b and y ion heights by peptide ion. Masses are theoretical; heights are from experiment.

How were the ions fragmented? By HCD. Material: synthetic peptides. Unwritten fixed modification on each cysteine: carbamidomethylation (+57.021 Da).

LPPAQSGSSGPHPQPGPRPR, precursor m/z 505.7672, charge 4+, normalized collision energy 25
• 211.144 — 19 <b2>
• 452.759 — 4 <y8++>
• 547.945 — 4 <y16+++>
• 603.975 — 100 <y18+++>
• 636.326 — 12 <y19+++>
• 641.842 — 3 <y12++>
• 685.358 — 3 <y13++>
• 713.869 — 3 <y14++>
• 757.385 — 7 <y15++>
• 821.414 — 7 <y16++>
• 856.932 — 6 <y17++>

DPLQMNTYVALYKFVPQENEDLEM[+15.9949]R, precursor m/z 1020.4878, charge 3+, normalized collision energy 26
• 175.119 — 12 <y1>
• 213.087 — 31 <b2>
• 326.171 — 42 <b3>
• 454.230 — 57 <b4>
• 564.281 — 7 <y4>
• 585.270 — 25 <b5>
• 638.777 — 33 <y10++>
• 699.313 — 7 <b6>
• 800.361 — 9 <b7>
• 842.924 — 11 <b14++>
• 922.393 — 10 <y7>
• 999.485 — 12 <y16++>
• 1049.020 — 10 <y17++>
• 1062.492 — 7 <b9>
• 1133.530 — 8 <b10>
• 1181.075 — 12 <y19++>
• 1246.614 — 11 <b11>
• 1276.547 — 100 <y10>
• 1305.133 — 56 <b22++>
• 1369.655 — 19 <b23++>
• 1375.616 — 15 <y11>
• 1522.684 — 8 <y12>

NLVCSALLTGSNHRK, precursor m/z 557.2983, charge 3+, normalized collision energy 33
• 147.113 — 24 <y1>
• 228.134 — 74 <b2>
• 303.214 — 5 <y2>
• 327.203 — 31 <b3>
• 349.688 — 4 <y6++>
• 400.212 — 4 <y7++>
• 440.273 — 8 <y3>
• 456.754 — 13 <y8++>
• 513.296 — 14 <y9++>
• 548.815 — 16 <y10++>
• 554.316 — 4 <y4>
• 592.331 — 27 <y11++>
• 641.348 — 12 <y5>
• 672.346 — 79 <y12++>
• 698.369 — 54 <y6>
• 721.880 — 55 <y13++>
• 778.422 — 4 <y14++>
• 799.417 — 100 <y7>
• 912.501 — 55 <y8>
• 1025.585 — 28 <y9>
• 1096.622 — 12 <y10>
• 1183.654 — 17 <y11>

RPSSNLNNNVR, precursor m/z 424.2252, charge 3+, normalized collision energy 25
• 175.119 — 9 <y1>
• 251.640 — 2 <y4++>
• 254.161 — 8 <b2>
• 271.638 — 4 <b5++>
• 274.187 — 9 <y2>
• 308.662 — 4 <y5++>
• 328.180 — 6 <b6++>
• 341.193 — 6 <b3>
• 365.204 — 4 <y6++>
• 385.201 — 3 <b7++>
• 388.230 — 14 <y3>
• 428.225 — 10 <b4>
• 442.223 — 3 <b8++>
• 499.244 — 1 <b9++>
• 502.273 — 45 <y4>
• 542.268 — 100 <b5>
• 548.778 — 1 <b10++>
• 616.316 — 56 <y5>
• 655.352 — 22 <b6>
• 729.400 — 3 <y6>
• 769.395 — 5 <b7>
• 883.438 — 1 <b8>

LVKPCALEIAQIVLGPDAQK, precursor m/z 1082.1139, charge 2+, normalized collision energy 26
• 147.113 — 4 <y1>
• 213.160 — 10 <b2>
• 275.171 — 9 <y2>
• 341.255 — 10 <b3>
• 346.208 — 20 <y3>
• 438.307 — 6 <b4>
• 558.288 — 27 <y5>
• 598.338 — 4 <b5>
• 615.310 — 90 <y6>
• 669.375 — 11 <b6>
• 728.394 — 51 <y7>
• 782.459 — 16 <b7>
• 783.448 — 8 <y15++>
• 827.462 — 45 <y8>
• 911.502 — 13 <b8>
• 911.990 — 95 <y17++>
• 940.546 — 13 <y9>
• 976.038 — 100 <y18++>
• 1024.586 — 18 <b9>
• 1025.572 — 17 <y19++>
• 1068.605 — 17 <y10>
• 1095.623 — 24 <b10>
• 1139.642 — 39 <y11>
• 1223.682 — 16 <b11>
• 1252.726 — 19 <y12>
• 1336.766 — 24 <b12>
• 1381.769 — 24 <y13>
• 1435.834 — 22 <b13>
• 1494.853 — 14 <y14>
• 1548.918 — 25 <b14>
• 1565.890 — 10 <y15>
• 1605.940 — 9 <b15>
• 1818.019 — 4 <b17>
• 1822.973 — 70 <y17>
• 1889.057 — 3 <b18>

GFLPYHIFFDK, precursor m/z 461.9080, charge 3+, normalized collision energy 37
• 147.113 — 55 <y1>
• 205.097 — 69 <b2>
• 262.140 — 79 <y2>
• 318.181 — 2 <b3>
• 335.184 — 1 <y5++>
• 403.713 — 48 <y6++>
• 409.208 — 55 <y3>
• 485.245 — 14 <y7++>
• 533.771 — 24 <y8++>
• 556.277 — 100 <y4>
• 669.361 — 53 <y5>
• 806.420 — 47 <y6>
• 969.483 — 24 <y7>
• 1066.536 — 4 <y8>

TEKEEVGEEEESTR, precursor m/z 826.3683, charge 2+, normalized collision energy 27
• 175.119 — 4 <y1>
• 231.098 — 8 <b2>
• 276.167 — 2 <y2>
• 359.193 — 13 <b3>
• 363.199 — 8 <y3>
• 387.187 — 5 <b7++>
• 488.235 — 24 <b4>
• 492.241 — 8 <y4>
• 617.278 — 27 <b5>
• 621.284 — 8 <y5>
• 711.323 — 97 <y12++>
• 716.346 — 39 <b6>
• 750.326 — 13 <y6>
• 775.844 — 9 <y13++>
• 879.369 — 12 <y7>
• 902.410 — 5 <b8>
• 936.391 — 100 <y8>
• 1031.453 — 4 <b9>
• 1035.459 — 37 <y9>
• 1160.495 — 2 <b10>
• 1164.501 — 38 <y10>
• 1289.538 — 5 <b11>
• 1293.544 — 45 <y11>
• 1421.639 — 8 <y12>